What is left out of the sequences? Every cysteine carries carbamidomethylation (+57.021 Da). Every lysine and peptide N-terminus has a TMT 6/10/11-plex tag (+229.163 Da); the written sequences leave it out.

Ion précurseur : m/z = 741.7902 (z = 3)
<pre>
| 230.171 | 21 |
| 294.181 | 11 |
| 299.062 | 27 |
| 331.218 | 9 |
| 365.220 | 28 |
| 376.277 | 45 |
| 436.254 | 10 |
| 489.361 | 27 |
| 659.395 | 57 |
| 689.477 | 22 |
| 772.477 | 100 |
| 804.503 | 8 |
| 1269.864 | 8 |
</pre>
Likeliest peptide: TLSQLPPVAAVLDSLIK (90%)
PTMs: only the fixed ones
Precursor mass error: -7.5 ppm
Intensity explained: 91%
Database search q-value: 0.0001
Peak labels:
- cleaved tag, 230.171
- internal PPV, 294.181
- b1, 331.218
- internal PPVA, 365.220
- y1, 376.277
- internal QLPP, 436.254
- y2, 489.361
- b4, 659.395
- y4, 689.477
- b5, 772.477
- y5, 804.503

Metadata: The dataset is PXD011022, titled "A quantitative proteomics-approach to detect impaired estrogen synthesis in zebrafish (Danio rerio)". This one is from Danio rerio. enzyme=trypsin. Instrument | Q Exactive.